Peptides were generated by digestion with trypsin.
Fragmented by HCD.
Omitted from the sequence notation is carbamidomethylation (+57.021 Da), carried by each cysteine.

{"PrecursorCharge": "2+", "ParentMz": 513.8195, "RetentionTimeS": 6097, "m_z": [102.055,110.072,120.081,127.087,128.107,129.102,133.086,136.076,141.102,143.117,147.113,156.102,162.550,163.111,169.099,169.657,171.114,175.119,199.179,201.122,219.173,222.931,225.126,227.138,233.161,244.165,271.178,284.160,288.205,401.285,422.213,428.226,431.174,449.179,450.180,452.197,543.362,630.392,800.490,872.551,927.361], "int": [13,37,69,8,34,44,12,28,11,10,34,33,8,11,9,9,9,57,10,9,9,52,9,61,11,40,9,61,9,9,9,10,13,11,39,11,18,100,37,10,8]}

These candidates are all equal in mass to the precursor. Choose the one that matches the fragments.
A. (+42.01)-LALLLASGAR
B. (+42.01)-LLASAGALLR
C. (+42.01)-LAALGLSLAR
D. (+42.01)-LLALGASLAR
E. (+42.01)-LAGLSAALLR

Answer: E ((+42.01)-LAGLSAALLR). b and y ion matches: 4 for A, 4 for B, 4 for C, 2 for D and 9 for E.

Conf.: secure
Explained peaks: 630.392 -> y_6, 284.160 -> b_3, 227.138 -> b_2, 175.119 -> y_1, 800.490 -> y_8, 128.107 -> a_1, 156.102 -> b_1, 543.362 -> y_5, 143.117 -> int(GL-CO), 201.122 -> int(LS), 288.205 -> y_2, 271.178 -> y_2-NH3, 171.114 -> int(GL), 401.285 -> y_3